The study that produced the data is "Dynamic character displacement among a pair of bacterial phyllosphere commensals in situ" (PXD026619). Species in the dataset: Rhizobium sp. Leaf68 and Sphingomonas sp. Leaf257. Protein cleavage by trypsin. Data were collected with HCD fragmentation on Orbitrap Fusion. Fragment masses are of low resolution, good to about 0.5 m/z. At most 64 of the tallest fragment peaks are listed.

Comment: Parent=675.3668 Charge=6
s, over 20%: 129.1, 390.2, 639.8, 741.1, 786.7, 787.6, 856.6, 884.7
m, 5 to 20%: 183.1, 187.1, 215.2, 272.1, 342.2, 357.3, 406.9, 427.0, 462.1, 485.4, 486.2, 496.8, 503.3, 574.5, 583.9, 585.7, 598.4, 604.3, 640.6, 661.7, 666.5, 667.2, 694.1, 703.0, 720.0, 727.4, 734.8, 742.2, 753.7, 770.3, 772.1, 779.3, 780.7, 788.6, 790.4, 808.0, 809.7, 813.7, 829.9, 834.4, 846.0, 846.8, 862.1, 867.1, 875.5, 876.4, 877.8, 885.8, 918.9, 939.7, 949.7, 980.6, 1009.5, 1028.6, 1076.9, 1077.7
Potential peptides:
1. KAVADLIARPQN[+0.9840]AMPLPGFC[+57.0215]KPLDRPITVGSQTLGTGR 0.30
2. KAVADLIARPQ[+0.9840]NAMPLPGFC[+57.0215]KPLDRPITVGSQTLGTGR 0.05
3. something else 0.65
Neutral mass: 4046.157 Da
What each peak is, assuming the first: 786.7 y22^3, 741.1 b14^2, 390.2 y4, 884.7 y17^2, 639.8 b12^2, 856.6 y24^3, 604.3 y6, 503.3 y5, 876.4 y9, 215.2 y2-NH3, 183.1 b2-NH3, 598.4 b6, 1028.6 y19^2, 846.0 b16^2